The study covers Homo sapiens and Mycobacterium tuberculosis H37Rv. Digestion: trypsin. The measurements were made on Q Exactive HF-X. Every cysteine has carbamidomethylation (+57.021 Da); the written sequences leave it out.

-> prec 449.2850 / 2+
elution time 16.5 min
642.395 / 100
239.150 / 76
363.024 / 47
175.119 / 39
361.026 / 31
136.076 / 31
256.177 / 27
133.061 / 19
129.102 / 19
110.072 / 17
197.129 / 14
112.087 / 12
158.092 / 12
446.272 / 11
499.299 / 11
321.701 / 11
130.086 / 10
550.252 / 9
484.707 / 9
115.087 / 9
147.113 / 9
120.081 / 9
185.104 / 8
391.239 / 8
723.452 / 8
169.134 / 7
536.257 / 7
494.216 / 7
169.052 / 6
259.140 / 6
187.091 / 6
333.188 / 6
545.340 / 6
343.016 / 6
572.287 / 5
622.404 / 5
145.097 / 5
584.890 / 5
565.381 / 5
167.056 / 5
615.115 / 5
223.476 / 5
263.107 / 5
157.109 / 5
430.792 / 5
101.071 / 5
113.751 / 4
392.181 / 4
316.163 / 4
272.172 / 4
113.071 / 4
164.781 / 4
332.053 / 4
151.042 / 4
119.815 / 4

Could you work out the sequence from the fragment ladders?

Neutral mass 896.555 Da (precursor m/z 449.2850, 2+).

y series, reading in from the C-terminus, initial value water plus a proton (19.018):
y1 175.119: +156.101 = R
y3 333.188: +158.069 = possibly A + S, or G + T (order not shown)
y4 446.272: +113.084 = L/I
y5 545.340: +99.068 = V
y6 642.395: +97.055 = P
MH+ exceeds the last y ion by 255.17, corresponding to possibly R + V (order not shown)

The b ions, taken from the N-terminus, build up from a proton (1.007):
b2 256.177: +255.170 = possibly R + V (order not shown)
b(n) 565.381: +309.204 = a stretch that the mass alone does not identify
b(n) 622.404: +57.023 = G
b(n) 723.452: +101.048 = T
Delta (MH+ - H2O - last b): 156.10 = R

Result: <255.170>PVLGTR, incomplete where a mass is shown. Read L as L or I.

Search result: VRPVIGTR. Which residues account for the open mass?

The gap of 255.170 is VR, calculated 255.170.
Calculated mass 896.556 Da; observed 896.555 Da.

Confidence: secure
Ions assigned: 175.119 (y1), 333.188 (y3), 446.272 (y4), 545.340 (y5), 642.395 (y6), 321.701 (y6^2), 256.177 (b2), 565.381 (b5), 622.404 (b6), 723.452 (b7), 157.109 (y1-H2O), 158.092 (y1-NH3), 259.140 (y2-NH3), 316.163 (y3-NH3), 391.239 (y7-NH3^2), 239.150 (b2-NH3), 169.134 (internal-PV-CO), 197.129 (internal-PV), 112.087 (Imm-R-NH3)